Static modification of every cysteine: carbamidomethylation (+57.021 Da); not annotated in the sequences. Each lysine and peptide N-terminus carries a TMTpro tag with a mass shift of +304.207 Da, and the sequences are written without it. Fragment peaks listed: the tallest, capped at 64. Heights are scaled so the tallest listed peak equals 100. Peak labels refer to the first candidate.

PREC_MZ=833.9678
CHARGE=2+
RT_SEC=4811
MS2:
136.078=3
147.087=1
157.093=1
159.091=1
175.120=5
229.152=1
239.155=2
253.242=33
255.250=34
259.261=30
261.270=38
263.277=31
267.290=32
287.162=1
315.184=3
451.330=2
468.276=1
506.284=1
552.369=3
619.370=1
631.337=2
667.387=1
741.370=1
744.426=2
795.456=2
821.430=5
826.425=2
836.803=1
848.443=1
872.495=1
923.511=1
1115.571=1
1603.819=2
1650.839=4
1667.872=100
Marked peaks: 136.078 -> Imm-Y, 468.276 -> b1, 552.369 -> y2, 631.337 -> b2, 667.387 -> y3, 744.426 -> b3, 795.456 -> y4, 872.495 -> b4, 923.511 -> y5, 1115.571 -> b6
Proposed peptides:
#1 YYIQQDTK (probable, 85%)
Modifications: only the fixed ones; Chemical formula: C64[13C]14H121N13[15N]4O22; Monoisotopic mass: 1665.9223 Da; Explained intensity: 5%; Backbone bonds with an ion: 6 of 7; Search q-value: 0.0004; Protein: Annexin (Anxa2, A0A8C2QG32); Taxon: Cricetulus griseus; Peptide ends: one end was not made by the enzyme

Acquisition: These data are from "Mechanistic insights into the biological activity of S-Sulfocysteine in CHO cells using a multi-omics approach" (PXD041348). Species of origin: Cricetulus griseus. Peptides were produced with trypsin as the protease. The data come from timsTOF Pro.